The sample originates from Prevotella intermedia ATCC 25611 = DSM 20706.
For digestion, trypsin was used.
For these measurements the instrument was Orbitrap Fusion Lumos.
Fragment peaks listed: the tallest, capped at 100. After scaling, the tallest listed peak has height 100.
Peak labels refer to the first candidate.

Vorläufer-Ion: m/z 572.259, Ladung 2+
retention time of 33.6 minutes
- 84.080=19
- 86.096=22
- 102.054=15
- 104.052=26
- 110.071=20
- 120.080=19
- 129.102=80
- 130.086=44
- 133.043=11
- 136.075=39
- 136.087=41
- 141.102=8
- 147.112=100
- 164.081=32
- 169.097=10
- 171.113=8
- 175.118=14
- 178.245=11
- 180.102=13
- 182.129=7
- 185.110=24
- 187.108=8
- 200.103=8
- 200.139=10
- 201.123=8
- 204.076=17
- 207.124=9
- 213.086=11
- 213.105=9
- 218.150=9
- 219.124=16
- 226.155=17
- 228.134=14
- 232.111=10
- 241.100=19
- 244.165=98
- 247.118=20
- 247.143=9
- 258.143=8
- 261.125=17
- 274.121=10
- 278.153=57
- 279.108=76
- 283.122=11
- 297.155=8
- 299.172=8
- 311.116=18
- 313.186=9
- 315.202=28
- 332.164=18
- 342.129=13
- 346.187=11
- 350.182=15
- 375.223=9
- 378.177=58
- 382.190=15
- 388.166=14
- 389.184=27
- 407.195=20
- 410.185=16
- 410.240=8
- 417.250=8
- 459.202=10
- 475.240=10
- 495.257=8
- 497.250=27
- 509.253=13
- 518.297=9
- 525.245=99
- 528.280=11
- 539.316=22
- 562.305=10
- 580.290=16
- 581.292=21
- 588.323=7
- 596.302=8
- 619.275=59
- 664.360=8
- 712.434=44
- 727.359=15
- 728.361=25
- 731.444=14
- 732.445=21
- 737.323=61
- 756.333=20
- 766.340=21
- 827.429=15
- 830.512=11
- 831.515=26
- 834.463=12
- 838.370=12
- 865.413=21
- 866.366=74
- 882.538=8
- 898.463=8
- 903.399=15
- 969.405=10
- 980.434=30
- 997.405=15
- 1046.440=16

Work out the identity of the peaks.
147.112 = y1 | 525.245 = b4 | 129.102 = y1-H2O | 279.108 = b2 | 866.366 = b7 | 737.323 = b6 | 619.275 = y5 | 378.177 = b3 | 278.153 = y2 | 130.086 = y1-NH3 | 136.087 = a1 | 164.081 = b1 | 980.434 = y8 | 497.250 = a4 | 389.184 = y3-H2O | 104.052 = imm. M | 865.413 = y7 | 766.340 = y6 | 110.071 = imm. H | 407.195 = y3 | 120.080 = imm. F | 84.080 = imm. K-NH3 | 261.125 = y2-NH3 | 350.182 = a3 | 102.054 = imm. E | 997.405 = b8 | 342.129 = PDE internal | 838.370 = a7 | 213.086 = PD internal | 969.405 = a8 | 247.143 = VF internal

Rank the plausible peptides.
[+26.0157]-HDVFPDEMK
Match confidence: 0.90

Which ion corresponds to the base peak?
The identity of the m/z 147.112 peak is y1: the last residue (K), charge 1+.

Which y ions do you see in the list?
y1, y2, y3, y5, y6, y7 and y8.

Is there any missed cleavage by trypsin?
It has none.